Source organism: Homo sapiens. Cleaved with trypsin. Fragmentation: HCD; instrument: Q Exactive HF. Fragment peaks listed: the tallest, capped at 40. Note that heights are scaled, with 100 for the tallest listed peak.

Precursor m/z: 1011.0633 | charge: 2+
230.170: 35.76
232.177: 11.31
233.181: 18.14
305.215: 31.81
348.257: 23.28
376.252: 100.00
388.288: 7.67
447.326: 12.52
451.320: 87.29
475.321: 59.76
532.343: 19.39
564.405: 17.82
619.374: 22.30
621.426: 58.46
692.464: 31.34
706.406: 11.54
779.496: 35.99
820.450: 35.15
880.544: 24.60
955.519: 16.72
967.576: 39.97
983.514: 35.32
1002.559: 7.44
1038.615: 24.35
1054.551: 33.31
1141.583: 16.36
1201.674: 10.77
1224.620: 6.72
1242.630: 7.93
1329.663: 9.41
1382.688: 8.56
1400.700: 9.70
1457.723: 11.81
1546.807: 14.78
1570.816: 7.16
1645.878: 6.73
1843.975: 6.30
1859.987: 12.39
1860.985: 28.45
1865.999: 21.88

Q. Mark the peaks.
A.
- y1, 451.320
- y2, 564.405
- y3, 621.426
- y4, 692.464
- y5, 779.496
- y6, 880.544
- y7, 967.576
- y8, 1038.615
- y9, 1201.674
- y13, 1546.807
- y14, 1645.878
- b1, 376.252
- b2, 475.321
- b3, 532.343
- b4, 619.374
- b5, 706.406
- b6, 820.450
- b7, 983.514
- b8, 1054.551
- b9, 1141.583
- b10, 1242.630
- b11, 1329.663
- b12, 1400.700
- b13, 1457.723
- b14, 1570.816
- b10-H2O, 1224.620
- b12-H2O, 1382.688
- a1, 348.257
- a2, 447.326
- a7, 955.519
- prec-NH3++, 1002.559
- tag ion, 305.215

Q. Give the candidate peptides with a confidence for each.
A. [TMTpro]-AVGSSNYASTSAGLK[TMTpro]
ID confidence: firm

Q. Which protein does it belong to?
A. BRISC complex subunit Abraxas 2 (ABRAXAS2, Q15018), residues 336 to 350.